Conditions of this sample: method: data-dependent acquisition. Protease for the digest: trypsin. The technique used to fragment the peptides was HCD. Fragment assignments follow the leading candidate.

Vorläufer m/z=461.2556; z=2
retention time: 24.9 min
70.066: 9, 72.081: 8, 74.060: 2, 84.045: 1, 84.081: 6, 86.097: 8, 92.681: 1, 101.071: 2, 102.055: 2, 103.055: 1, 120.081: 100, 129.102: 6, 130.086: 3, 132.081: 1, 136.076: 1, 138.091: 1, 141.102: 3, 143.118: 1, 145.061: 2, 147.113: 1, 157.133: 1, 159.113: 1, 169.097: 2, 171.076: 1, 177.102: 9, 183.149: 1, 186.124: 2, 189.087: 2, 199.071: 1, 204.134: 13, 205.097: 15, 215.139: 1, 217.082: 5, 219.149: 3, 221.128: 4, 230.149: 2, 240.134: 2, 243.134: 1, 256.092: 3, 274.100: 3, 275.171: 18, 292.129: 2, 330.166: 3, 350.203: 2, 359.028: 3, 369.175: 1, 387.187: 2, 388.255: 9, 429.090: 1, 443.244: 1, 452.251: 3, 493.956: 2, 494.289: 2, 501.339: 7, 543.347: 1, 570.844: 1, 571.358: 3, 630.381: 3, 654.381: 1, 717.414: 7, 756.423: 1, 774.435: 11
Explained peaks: nothing assigned
Plausible peptides: no peptide assigned
Precursor neutral mass: 920.497 Da